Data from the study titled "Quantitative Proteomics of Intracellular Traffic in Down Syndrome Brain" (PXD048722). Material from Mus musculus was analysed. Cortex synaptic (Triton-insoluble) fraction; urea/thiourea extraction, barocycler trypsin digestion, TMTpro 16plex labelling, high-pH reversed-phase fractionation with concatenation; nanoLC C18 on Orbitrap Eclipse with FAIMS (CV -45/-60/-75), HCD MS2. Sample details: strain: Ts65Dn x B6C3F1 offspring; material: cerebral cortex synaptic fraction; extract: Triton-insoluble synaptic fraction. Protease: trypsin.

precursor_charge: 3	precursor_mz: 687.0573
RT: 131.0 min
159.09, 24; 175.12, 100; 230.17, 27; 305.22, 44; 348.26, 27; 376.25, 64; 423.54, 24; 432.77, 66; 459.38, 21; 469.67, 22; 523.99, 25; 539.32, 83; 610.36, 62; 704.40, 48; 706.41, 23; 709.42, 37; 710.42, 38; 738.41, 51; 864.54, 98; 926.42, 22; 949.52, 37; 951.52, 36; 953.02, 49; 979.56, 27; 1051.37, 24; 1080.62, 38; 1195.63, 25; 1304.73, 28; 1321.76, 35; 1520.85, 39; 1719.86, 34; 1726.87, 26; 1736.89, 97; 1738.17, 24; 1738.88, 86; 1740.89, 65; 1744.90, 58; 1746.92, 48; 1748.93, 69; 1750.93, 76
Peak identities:
ion	m/z
W immonium	159.09
y1	175.12
cleaved tag	305.22
a1	348.26
b1	376.25
y4^2+	432.77
b2	539.32
b3	610.36
b4	738.41
y4	864.54
b6	979.56
b8	1195.63
y8-17	1304.73
y8	1321.76
y10	1520.85
Leading candidate: [TMTpro]-AYAQQLTDWAK[TMTpro]R
Confidence: 0.99
Not ruled out: none
Chemical formula: C81[13C]14H149N21[15N]4O25
Explained intensity: 42%
Bonds covered: 7 of 11
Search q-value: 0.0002
Source protein: Protein kinase C and casein kinase substrate in neurons protein 1 (Pacsin1, Q61644)
Protein positions: 52-63
Species: Mus musculus